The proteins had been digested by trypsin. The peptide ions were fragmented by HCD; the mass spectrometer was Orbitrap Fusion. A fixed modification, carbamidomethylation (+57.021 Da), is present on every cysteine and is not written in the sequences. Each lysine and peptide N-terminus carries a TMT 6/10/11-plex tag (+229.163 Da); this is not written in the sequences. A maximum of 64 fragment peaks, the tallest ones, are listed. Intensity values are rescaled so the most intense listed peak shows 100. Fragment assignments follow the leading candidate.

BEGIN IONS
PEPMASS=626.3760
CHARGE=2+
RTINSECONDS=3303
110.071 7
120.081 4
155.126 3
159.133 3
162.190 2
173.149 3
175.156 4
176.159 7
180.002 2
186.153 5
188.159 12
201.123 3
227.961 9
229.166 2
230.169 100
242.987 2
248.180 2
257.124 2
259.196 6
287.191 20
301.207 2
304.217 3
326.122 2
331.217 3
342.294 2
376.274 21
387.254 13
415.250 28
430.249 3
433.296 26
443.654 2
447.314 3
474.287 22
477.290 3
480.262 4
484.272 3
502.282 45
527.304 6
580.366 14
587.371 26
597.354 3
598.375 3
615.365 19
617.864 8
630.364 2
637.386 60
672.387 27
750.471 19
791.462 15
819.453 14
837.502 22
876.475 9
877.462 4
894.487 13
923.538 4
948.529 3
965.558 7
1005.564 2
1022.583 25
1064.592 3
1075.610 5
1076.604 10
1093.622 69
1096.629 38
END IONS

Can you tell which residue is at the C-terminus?
The residue is lysine (K).

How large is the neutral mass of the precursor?
The expression (m/z − 1.00728) × 2 evaluates to 1250.737 Da.

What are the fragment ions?
| m/z | ion |
|---|---|
| 376.27 | y1 |
| 433.30 | y2 |
| 580.37 | y3 |
| 637.39 | y4 |
| 750.47 | y5 |
| 837.50 | y6 |
| 965.56 | y7 |
| 287.19 | b1 |
| 415.25 | b2 |
| 502.28 | b3 |
| 615.37 | b4 |
| 672.39 | b5 |
| 819.45 | b6 |
| 876.48 | b7 |
| 948.53 | y7-NH3 |
| 484.27 | b3-H2O |
| 597.35 | b4-H2O |
| 259.20 | a1 |
| 387.25 | a2 |
| 474.29 | a3 |
| 587.37 | a4 |
| 791.46 | a6 |
| 617.86 | p-NH3++ |
| 201.12 | internal SI |
| 120.08 | imm F |
| 230.17 | cleaved tag |

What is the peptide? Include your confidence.
GQSIGFGK
Confidence: very strong
Competing matches: none

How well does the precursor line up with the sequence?
Calculated m/z: 626.3767; error: -1.1 ppm.

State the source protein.
Small ribosomal subunit protein uS5m (mRpS5, Q8SYP9), residues 84 to 91.

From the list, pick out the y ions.
y1, y2, y3, y4, y5, y6 and y7.

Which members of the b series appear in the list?
b1, b2, b3, b4, b5, b6 and b7.